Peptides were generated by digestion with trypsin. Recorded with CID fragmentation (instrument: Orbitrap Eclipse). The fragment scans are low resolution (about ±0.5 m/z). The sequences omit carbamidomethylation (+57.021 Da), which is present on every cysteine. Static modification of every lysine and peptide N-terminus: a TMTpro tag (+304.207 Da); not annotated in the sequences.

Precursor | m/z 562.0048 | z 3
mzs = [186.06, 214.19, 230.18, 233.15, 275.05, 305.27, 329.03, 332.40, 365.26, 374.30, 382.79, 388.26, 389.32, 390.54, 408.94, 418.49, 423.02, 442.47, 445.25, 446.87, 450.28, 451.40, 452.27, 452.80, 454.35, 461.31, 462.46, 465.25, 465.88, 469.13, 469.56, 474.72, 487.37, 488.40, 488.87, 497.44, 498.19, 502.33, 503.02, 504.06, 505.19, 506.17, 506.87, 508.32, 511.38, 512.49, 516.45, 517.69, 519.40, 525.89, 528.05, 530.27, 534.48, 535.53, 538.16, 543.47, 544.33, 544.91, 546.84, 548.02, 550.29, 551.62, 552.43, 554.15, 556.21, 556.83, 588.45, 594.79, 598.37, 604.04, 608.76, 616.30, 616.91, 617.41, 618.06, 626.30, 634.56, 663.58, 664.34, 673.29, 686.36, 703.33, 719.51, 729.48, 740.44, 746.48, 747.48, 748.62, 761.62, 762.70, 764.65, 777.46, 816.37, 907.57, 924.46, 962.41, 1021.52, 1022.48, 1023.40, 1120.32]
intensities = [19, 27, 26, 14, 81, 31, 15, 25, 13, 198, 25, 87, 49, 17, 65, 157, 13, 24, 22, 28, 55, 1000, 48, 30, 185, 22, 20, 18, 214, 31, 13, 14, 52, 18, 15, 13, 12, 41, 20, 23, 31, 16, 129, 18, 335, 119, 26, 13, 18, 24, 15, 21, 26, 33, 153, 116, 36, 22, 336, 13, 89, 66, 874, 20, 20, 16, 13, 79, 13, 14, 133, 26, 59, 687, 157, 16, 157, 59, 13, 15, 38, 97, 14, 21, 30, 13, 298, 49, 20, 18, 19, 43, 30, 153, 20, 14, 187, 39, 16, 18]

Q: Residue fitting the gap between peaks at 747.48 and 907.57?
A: They sit 160.09 apart, and that matches cysteine (C) with carbamidomethylation (residue mass 160.03).

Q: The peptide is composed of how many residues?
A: It contains 9 residues.

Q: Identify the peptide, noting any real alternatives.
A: LSELCNVLK (0.99)

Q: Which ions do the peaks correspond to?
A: 451.40 y1, 663.58 y3, 332.40 y3(2+), 777.46 y4, 525.89 y6(2+), 418.49 b1, 747.48 b4, 374.30 b4(2+), 907.57 b5, 454.35 b5(2+), 1021.52 b6, 511.38 b6(2+), 617.41 b8(2+), 487.37 b2-H2O, 729.48 b4-H2O, 452.27 y1 isotope, 488.40 b2-H2O isotope, 748.62 b4 isotope, 1022.48 b6 isotope